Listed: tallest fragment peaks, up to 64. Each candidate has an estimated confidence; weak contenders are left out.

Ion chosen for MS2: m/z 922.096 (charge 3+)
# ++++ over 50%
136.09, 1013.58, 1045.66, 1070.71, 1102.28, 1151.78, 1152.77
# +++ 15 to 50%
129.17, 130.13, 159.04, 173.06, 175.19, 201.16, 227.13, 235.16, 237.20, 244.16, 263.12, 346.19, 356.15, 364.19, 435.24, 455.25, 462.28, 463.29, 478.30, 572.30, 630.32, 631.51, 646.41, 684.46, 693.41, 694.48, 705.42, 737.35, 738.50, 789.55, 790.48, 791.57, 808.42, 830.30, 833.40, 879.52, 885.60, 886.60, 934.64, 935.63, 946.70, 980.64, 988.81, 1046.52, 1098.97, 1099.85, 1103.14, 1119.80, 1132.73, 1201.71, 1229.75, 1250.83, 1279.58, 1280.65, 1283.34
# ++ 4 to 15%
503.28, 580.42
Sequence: VTYVVLDEADRMFDM[Oxidation]GFEPQVMR
Reliability: tentative
Competing matches: VTYVVLDEADRMFDMGFEPQVM[Oxidation]R (doubtful); VTYVVLDEADRM[Oxidation]FDMGFEPQVMR (doubtful)
The peaks do not settle the modification site.
Species: Mus musculus
Precursor neutral mass: 2763.266 Da
Annotation (best match):
175.19,y1+
630.32,y5+
830.30,y13++
1045.66,y17++
1102.28,y18++
1151.78,y19++
201.16,b2+
364.19,b3+
463.29,b4+
790.48,b7+
346.19,b3-H2O+
173.06,a2+
435.24,a4+
136.09,immonium Y

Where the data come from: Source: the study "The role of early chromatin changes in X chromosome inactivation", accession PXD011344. Sample species: Mus musculus. The sample: strain: TX1072 female embryonic stem cell line or derived clone; material: embryonic stem cell nuclear extract; extract: anti-FLAG immunoprecipitation, on-bead digest. Cleavage enzyme: trypsin. The fragmentation method was HCD, and the measurements were made on Orbitrap Fusion. Fragment masses are of low resolution, good to about 0.5 m/z.